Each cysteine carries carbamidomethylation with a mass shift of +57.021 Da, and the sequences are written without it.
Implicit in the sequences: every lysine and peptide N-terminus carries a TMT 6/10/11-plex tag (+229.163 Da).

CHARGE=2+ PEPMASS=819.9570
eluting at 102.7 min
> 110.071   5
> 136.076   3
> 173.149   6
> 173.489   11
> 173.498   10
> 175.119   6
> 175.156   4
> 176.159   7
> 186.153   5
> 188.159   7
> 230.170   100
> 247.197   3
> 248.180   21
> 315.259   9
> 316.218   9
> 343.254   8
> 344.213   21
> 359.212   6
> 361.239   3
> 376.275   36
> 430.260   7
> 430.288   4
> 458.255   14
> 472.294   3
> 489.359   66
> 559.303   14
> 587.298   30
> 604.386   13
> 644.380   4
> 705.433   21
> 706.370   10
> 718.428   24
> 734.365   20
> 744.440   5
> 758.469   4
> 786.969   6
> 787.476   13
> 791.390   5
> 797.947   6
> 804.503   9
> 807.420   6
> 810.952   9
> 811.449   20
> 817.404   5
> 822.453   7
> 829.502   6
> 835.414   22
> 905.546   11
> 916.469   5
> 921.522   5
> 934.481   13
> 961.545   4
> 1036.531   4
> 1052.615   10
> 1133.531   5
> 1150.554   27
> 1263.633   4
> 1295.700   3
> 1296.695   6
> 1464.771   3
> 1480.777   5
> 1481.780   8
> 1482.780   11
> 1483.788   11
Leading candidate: NNEFTVTDLK, probability 99%
Mods: only the fixed ones
Molecular formula: C67[13C]8H121N15[15N]2O23
Calculated mass: 1637.9030 Da
Precursor mass error: -2.2 ppm
Explained intensity: 68%
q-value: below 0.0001
Measured neutral mass: 1637.899 Da
Annotated peaks:
230.170,cleaved tag
316.218,a1
344.213,b1
376.275,y1
430.260,a2
458.255,b2
489.359,y2
559.303,a3
587.298,b3
604.386,y3
705.433,y4
706.370,a4
734.365,b4
787.476,y5-NH3
804.503,y5
807.420,a5
810.952,precursor-H2O++
811.449,precursor-NH3++
817.404,b5-H2O
835.414,b5
905.546,y6
916.469,b6-H2O
934.481,b6
1052.615,y7
1133.531,b8-NH3
1150.554,b8
1263.633,b9
1295.700,y9
Likely also present: ISFTGSVPTGSK [z=2] - b2 430.288, y5 718.428, b6 822.453, b7 921.522, y8 961.545, y11 1296.695

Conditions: Sampled organism(s): Sus scrofa domesticus. Conditions of this sample: strain: Large White; material: myocardial tissue. Cleavage enzyme: trypsin. Tandem mass spectra were obtained on Orbitrap Fusion by means of HCD fragmentation.